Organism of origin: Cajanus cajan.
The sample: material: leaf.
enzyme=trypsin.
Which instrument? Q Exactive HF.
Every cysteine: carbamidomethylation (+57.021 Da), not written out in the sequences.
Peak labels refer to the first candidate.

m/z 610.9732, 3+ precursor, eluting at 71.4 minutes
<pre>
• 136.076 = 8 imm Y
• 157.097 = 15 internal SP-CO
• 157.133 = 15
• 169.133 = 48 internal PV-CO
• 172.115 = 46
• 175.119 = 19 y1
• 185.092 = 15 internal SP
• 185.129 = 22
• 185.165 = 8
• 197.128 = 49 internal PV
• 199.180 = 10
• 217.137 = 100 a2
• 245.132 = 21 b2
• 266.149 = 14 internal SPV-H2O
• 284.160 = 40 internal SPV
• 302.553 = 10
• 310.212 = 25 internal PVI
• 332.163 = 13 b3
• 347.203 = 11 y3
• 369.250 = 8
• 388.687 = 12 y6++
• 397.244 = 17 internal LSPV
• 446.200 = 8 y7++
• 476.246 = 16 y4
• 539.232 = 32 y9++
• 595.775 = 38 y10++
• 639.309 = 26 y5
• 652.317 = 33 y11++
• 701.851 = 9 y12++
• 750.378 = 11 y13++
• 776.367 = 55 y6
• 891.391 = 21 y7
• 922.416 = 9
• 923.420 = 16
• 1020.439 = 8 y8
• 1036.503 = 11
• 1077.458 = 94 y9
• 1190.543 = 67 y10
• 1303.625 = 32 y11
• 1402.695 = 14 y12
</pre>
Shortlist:
1) MLSPVILGEDHYETAR 99%
Calculated monoisotopic mass: 1829.8982 Da; Explained intensity: 85%; Backbone bonds with an ion: 13 of 15; Protein match: ATP synthase subunit beta (KK1_007796, A0A151U754); Residues: 437-452; Protein's organism: Cajanus cajan; Residues the ladder does not order: M1-L2, T14-A15